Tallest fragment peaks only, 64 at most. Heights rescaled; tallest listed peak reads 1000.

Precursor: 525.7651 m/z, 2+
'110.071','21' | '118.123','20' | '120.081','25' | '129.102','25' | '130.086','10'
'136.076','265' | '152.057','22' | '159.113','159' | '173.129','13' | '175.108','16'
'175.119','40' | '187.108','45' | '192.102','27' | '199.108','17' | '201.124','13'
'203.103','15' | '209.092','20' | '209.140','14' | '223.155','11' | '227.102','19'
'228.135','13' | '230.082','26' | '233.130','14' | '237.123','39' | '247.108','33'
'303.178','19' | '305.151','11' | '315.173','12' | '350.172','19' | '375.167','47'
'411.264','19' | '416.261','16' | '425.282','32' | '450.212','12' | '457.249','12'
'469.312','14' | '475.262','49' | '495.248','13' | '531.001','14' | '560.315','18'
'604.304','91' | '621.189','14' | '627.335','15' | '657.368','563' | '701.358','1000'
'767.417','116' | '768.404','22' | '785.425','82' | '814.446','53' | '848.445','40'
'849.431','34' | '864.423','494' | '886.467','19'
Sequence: SVYPEATQR
Match confidence: confident, 99%
Lower-ranked matches: none in contention
Molecular formula: C45H71N13O16 | Protein: Transcriptional regulator ERG (ERG, P11308) | Location: 235-243 | Species: Homo sapiens | Precursor neutral mass: 1049.516 Da | Order not shown by the fragments: S1-V2, A6-T7
Identified fragments: 175.119 -> y1, 303.178 -> y2, 475.262 -> y4, 604.304 -> y5, 701.358 -> y6, 864.423 -> y7, 187.108 -> b2, 350.172 -> b3, 457.249 -> y4-18, 159.113 -> a2, 199.108 -> int PE-28, 209.092 -> int PE-18, 227.102 -> int PE, 136.076 -> imm(Y)

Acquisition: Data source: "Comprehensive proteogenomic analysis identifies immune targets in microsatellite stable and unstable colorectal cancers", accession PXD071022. The analysed material came from Homo sapiens. Sample details: material: primary tumor tissue (colon); clinical group: colorectal adenocarcinoma; extract: HLA class I peptides (W6/32 immunoprecipitation). Peptides analyzed as is, no protease digest. The measurements were made on Orbitrap Ascend.